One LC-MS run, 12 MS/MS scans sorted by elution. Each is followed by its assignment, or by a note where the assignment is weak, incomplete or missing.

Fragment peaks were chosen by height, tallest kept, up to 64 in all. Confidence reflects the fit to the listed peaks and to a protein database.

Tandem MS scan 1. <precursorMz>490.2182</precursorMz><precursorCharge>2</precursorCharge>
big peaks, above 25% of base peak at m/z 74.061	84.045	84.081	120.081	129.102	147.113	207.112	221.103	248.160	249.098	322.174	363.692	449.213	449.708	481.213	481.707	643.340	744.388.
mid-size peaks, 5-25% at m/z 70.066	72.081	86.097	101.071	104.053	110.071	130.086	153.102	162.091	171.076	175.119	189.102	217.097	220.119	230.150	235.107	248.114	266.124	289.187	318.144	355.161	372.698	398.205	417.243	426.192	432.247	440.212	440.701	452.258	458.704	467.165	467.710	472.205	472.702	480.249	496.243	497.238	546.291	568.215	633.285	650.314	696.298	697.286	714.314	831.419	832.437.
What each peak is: no assignments
Leading candidate: none found
Some peaks fit a peptide that may have been co-isolated: FSTPEQAAK, 2+, precursor 489.75. Ions: y1 147.113, b2 235.107, y3 289.187, y4 417.243, y5 546.291, y6 643.340, y7 744.388, y8 831.419

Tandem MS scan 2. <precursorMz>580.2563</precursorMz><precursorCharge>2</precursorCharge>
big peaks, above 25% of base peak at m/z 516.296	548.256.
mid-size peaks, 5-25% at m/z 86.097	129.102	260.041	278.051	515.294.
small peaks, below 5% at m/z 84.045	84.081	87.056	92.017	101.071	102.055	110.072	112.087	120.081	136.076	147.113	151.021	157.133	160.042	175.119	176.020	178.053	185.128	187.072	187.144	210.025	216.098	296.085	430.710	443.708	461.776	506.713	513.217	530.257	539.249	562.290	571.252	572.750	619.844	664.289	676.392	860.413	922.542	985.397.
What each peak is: no assignments
Leading candidate: unknown

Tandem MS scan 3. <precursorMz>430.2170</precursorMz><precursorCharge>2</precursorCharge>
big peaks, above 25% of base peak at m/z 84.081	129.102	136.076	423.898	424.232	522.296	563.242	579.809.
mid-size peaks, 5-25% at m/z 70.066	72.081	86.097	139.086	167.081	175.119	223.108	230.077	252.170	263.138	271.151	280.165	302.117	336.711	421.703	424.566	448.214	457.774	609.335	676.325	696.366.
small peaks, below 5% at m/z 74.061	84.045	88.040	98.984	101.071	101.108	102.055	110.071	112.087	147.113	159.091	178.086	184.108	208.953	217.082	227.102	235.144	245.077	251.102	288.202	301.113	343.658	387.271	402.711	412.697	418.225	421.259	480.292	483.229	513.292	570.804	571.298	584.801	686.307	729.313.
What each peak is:
y1 +R: 175.119
y3 +FV: 421.259
y5 +ST: 609.335
y6 +S: 696.366
b2 +YS: 251.102
a2: 223.108
precursor-NH3^2+: 421.703
immonium V: 72.081
immonium T: 74.061
immonium R-NH3: 112.087
immonium Y: 136.076
Leading candidate: YSSTFVR [good]

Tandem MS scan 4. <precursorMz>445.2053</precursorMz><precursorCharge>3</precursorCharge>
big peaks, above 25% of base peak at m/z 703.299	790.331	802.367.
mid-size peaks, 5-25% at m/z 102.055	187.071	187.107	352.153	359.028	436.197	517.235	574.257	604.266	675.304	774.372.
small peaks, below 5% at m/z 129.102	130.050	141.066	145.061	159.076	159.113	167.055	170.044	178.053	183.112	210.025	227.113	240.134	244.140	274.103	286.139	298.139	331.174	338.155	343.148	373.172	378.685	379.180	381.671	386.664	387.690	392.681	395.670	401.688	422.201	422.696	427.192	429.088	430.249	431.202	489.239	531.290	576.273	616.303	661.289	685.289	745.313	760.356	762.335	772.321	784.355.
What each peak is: no assignments
Leading candidate: unidentified

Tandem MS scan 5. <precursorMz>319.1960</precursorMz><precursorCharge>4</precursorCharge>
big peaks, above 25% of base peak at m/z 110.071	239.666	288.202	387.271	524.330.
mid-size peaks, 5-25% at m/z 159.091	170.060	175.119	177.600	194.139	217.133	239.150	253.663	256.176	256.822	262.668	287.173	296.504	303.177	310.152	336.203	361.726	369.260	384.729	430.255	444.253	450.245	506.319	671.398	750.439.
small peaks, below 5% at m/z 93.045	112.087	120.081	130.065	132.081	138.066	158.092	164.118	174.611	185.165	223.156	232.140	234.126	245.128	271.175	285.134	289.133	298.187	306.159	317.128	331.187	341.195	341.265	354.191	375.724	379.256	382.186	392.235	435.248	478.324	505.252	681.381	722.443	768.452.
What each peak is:
y1 +R: 175.119
y2 +I: 288.202
y3 +V: 387.271
y3^2+: 194.139
y4 +H: 524.330
y4^2+: 262.668
y5 +F: 671.398
y5^2+: 336.203
y6 +P: 768.452
y6^2+: 384.729
y6^3+: 256.822
y9^3+ +RLH: 392.235
b2 +VR: 256.176
b3 +L: 369.260
b4 +H: 506.319
b4^2+: 253.663
b6 +PF: 750.439
b6^2+: 375.724
b7^2+ +H: 444.253
b7^3+: 296.504
y1-NH3: 158.092
y2-NH3: 271.175
b2-NH3: 239.150
b2-NH3^2+: 120.081
b7-H2O^2+: 435.248
a3: 341.265
a4: 478.324
a6: 722.443
PF-CO internal: 217.133
PF internal: 245.128
FH internal: 285.134
HPF internal: 382.186
immonium H: 110.071
immonium R-NH3: 112.087
Leading candidate: VRLHPFHVIR [firm]

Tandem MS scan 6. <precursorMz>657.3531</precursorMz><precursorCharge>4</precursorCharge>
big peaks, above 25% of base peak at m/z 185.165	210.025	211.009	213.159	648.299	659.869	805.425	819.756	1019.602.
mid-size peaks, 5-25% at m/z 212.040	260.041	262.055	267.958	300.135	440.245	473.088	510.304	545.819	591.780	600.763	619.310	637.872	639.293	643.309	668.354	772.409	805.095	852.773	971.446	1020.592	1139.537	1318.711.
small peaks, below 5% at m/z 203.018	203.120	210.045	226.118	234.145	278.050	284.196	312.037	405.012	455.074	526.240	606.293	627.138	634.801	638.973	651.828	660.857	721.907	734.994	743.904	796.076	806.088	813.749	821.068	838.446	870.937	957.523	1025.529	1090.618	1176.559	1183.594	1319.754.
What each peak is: no assignments
Leading candidate: not identified

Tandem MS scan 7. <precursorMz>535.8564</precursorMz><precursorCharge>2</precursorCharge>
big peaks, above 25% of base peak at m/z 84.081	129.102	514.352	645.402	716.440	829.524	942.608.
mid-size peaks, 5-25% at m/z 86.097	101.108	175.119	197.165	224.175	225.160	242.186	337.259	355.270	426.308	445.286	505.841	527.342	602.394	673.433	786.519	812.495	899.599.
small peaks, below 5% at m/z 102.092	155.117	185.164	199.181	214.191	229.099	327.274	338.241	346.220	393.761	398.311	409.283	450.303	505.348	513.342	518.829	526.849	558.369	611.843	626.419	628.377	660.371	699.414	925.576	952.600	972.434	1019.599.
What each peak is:
y1 +R: 175.119
y6: 716.440
y7 +L: 829.524
y8 +L: 942.608
b2 +KL: 242.186
b3 +L: 355.270
y6-NH3: 699.414
y7-NH3: 812.495
y8-NH3: 925.576
b2-H2O: 224.175
b2-NH3: 225.160
b3-H2O: 337.259
b3-NH3: 338.241
a1: 101.108
a2: 214.191
a3: 327.274
precursor-H2O^2+: 526.849
precursor-NH3^2+: 527.342
immonium K-NH3: 84.081
immonium L/I: 86.097
Leading candidate: KLLVNKSIR [fair]

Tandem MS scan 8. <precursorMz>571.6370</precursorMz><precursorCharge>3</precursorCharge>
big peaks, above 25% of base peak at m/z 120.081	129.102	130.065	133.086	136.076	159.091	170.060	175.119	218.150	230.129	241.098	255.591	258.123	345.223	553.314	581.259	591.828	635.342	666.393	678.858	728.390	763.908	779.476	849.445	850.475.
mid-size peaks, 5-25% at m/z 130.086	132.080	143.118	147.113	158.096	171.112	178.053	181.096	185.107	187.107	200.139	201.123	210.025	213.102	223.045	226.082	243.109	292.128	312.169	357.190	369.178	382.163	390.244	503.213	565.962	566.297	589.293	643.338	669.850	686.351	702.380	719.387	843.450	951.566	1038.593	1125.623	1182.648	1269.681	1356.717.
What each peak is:
y1 +R: 175.119
y3 +SK: 390.244
y4 +Y: 553.314
y5 +L: 666.393
y6 +L: 779.476
y8 +TA: 951.566
y9 +S: 1038.593
y10 +S: 1125.623
y11 +G: 1182.648
y11^2+: 591.828
y12 +S: 1269.681
y12^2+: 635.342
y13 +S: 1356.717
y13^2+: 678.858
y14^2+ +V: 728.390
y15^2+ +A: 763.908
b2 +WA: 258.123
b3 +V: 357.190
y13-H2O^2+: 669.850
y14-H2O^2+: 719.387
a2: 230.129
precursor-NH3^3+: 565.962
AV-CO internal: 143.118
AV internal: 171.112
VS internal: 187.107
immonium Y: 136.076
immonium W: 159.091
precursor-NH3^3+ iso1: 566.297
Leading candidate: WAVSSGSSTALLYSKR [firm]

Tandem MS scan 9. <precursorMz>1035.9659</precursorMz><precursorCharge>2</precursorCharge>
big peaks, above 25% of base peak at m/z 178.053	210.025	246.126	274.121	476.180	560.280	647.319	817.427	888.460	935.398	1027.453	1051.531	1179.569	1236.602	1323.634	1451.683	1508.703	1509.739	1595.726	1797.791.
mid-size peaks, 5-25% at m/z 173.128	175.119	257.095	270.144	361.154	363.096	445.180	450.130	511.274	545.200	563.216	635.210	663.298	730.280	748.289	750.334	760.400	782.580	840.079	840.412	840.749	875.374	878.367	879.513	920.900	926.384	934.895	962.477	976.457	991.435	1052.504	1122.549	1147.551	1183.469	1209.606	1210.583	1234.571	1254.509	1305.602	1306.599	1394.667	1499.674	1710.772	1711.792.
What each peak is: no assignments
Leading candidate: unassigned

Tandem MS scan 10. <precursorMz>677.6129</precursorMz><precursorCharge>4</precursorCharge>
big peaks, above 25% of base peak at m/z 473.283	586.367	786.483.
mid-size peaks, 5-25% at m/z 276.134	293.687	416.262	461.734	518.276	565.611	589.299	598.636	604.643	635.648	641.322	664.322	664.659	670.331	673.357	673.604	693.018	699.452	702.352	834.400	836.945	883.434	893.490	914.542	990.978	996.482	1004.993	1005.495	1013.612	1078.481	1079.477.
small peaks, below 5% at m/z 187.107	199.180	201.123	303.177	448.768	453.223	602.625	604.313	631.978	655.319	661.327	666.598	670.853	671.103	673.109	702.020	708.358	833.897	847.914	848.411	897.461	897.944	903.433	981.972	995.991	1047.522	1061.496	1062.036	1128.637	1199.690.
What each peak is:
y2 +QR: 303.177
y3 +L: 416.262
y4 +G: 473.283
y5 +I: 586.367
y5^2+: 293.687
y6 +L: 699.452
y8 +WK: 1013.612
b14^2+: 847.914
b14^3+: 565.611
b16^2+ +WK: 1004.993
b16^3+: 670.331
b16-H2O^2+: 995.991
b16-NH3^2+: 996.482
precursor-H2O^4+: 673.109
precursor-NH3^4+: 673.357
FQ internal: 276.134
precursor-NH3^4+ iso1: 673.604
b14^2+ iso1: 848.411
b16^2+ iso1: 1005.495
Leading candidate: HWASSPLHIM[Oxidation]DFQKWKLIGLQR [good]

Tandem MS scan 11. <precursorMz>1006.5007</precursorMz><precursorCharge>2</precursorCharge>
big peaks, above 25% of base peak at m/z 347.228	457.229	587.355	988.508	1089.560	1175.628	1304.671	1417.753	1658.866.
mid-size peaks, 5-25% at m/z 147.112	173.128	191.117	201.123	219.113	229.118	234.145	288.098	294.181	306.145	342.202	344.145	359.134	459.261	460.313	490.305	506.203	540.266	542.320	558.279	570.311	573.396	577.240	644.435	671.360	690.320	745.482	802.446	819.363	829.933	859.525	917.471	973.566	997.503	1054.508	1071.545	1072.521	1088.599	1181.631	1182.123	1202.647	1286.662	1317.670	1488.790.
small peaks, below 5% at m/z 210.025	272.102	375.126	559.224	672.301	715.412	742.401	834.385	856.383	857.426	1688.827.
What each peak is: no assignments
Leading candidate: no confident match

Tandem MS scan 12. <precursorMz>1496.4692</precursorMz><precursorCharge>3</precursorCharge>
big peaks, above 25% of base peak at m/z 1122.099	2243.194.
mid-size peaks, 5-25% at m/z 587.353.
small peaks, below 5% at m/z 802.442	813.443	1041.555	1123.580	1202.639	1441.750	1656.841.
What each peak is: no assignments
Leading candidate: unknown

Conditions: The sample analysed here came from Homo sapiens. Experimental condition: strain: HEK293T; material: cells; genotype: FLAG-KAP1 overexpression. Digestion: trypsin. Spectra from Q Exactive, fragmentation method HCD.